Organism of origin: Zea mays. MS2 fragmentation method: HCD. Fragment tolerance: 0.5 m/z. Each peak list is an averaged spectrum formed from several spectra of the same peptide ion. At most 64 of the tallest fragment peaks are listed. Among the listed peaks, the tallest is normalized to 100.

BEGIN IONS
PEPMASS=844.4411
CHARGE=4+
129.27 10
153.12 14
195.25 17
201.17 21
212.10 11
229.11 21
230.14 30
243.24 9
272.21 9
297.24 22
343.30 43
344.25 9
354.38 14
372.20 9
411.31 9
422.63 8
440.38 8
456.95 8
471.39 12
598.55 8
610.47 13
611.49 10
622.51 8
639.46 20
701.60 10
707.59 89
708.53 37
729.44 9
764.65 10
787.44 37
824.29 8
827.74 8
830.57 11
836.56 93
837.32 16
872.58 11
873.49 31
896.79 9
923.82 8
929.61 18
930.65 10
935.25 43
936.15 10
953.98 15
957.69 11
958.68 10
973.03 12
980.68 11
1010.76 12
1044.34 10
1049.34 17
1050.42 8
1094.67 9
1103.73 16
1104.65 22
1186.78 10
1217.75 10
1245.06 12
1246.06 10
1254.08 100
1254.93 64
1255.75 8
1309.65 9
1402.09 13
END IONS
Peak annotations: 272.21 is y2, 610.47 is y6, 707.59 is y7, 354.38 is y7(2+), 957.69 is y9, 1186.78 is y11, 764.65 is y14(2+), 598.55 is y16(3+), 953.98 is y17(2+), 1010.76 is y18(2+), 1103.73 is y20(2+), 1254.08 is y23(2+), 836.56 is y23(3+), 935.25 is y26(3+), 230.14 is b2, 212.10 is b2-H2O, 440.38 is b4-H2O, 708.53 is y7 isotope
Call: TQPMNPAQPGFSVLNHQIQ[+0.9840]VTQLHPPGAIPR, low / TQPMNPAQPGFSVLN[+0.9840]HQIQVTQLHPPGAIPR, very low / TQPMNPAQPGFSVLNHQ[+0.9840]IQVTQLHPPGAIPR, very low / TQPMNPAQPGFSVLNHQIQVTQ[+0.9840]LHPPGAIPR, very low
These differ only in where the modification sits.